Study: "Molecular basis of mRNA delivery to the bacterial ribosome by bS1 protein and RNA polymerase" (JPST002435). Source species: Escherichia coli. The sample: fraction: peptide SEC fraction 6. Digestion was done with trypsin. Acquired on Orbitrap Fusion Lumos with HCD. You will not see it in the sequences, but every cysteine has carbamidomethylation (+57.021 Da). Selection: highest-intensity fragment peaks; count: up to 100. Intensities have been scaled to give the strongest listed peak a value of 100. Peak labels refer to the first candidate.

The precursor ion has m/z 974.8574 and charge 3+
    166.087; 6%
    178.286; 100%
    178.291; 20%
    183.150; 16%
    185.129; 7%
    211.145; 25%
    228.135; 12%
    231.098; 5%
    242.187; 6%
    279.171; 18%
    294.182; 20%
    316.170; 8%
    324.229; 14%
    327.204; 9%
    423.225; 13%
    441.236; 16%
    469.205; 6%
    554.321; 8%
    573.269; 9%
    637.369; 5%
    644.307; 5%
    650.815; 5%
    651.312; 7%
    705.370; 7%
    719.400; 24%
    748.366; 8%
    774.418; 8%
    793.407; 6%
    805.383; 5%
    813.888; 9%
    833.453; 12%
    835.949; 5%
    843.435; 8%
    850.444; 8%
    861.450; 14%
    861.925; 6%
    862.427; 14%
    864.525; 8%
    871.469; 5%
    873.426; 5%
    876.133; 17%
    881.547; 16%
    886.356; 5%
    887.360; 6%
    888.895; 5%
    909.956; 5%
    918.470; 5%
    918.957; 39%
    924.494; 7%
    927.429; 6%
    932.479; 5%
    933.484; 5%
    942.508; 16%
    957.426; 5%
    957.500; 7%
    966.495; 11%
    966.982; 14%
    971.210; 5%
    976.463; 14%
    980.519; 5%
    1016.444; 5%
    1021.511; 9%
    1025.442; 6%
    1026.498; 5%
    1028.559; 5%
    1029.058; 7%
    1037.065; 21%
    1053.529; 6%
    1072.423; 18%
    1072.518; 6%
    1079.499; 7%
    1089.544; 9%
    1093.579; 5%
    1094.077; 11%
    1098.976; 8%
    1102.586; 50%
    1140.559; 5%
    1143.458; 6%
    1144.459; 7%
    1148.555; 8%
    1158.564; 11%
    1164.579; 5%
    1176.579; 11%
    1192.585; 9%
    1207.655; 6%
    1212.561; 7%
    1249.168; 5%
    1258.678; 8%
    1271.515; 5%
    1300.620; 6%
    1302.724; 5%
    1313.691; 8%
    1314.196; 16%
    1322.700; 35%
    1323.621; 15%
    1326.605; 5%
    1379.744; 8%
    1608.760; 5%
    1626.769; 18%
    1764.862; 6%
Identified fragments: y1 +F = 166.09 | y2 +L = 279.17 | y6 = 719.40 | y7 +M = 850.44 | y17 2+ = 1021.51 | b2 +LN = 228.14 | b3 +V = 327.20 | b8 = 881.55 | b17 2+ = 980.52 | b18 2+ +I = 1037.07 | b19 2+ +M = 1102.59 | b21 2+ +PL = 1207.66 | b23 2+ +TE = 1322.70 | b8-NH3 = 864.53 | b18-NH3 2+ = 1028.56 | b19-H2O 2+ = 1093.58 | b19-NH3 2+ = 1094.08 | b22-H2O 2+ = 1249.17 | b23-H2O 2+ = 1313.69 | b23-NH3 2+ = 1314.20 | PLTE internal = 441.24 | PLTEL internal = 554.32 | b18-NH3 2+ iso1 = 1029.06
Assignment: LNVLTLNLPPLRDCPQDIMPLTELF - 0.90
Modifications: only the fixed ones
Elemental formula: C132H216N32O38S2
Backbone bonds with an ion: 9 of 24
Observed mass: 2921.550 Da
Specificity: one end was not made by the enzyme